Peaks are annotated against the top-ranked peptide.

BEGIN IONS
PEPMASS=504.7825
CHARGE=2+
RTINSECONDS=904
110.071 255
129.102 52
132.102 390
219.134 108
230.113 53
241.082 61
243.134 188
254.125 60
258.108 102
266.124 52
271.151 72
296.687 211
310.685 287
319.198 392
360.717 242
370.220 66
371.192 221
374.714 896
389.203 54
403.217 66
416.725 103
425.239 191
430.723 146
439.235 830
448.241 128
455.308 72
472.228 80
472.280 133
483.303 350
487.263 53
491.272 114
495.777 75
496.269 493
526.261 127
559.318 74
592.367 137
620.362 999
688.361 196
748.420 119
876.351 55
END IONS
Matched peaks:
- b5, 620.362
- b6^2, 374.714
- b7^2, 439.235
- prec-NH3^2, 496.269
- y1, 132.102
- b4, 483.303
- b5^2, 310.685
- Imm-H, 110.071
- y3-H2O, 371.192
- y2-H2O, 243.134
- b7-NH3^2, 430.723
- a5, 592.367
- y4, 526.261
- b6, 748.420
- internal-QE, 258.108
- prec-H2O^2, 495.777
- b2, 271.151
- a4, 455.308
- b3, 370.220
- b2-NH3, 254.125
- y3, 389.203
- internal-QE-CO, 230.113
- internal-HQ, 266.124
Possible peptides:
#1 NRVLHQEL - 99%
Modifications: none
Precursor error: -0.8 ppm
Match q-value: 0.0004
Source protein: Angiomotin-like protein 1 (AMOTL1, Q8IY63)
Residues: 452-459
Stretches of unproven order: N1-R2

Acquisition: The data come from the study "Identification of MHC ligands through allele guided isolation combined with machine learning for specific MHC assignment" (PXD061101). The sample comes from Homo sapiens. Sample details: strain: LP-1; material: cell line MHC class I immunopeptides; extract: 20% acetonitrile C18 elution. No protease digestion was performed before the peptides were measured. The measurements used Q Exactive as the mass spectrometer and HCD for fragmentation.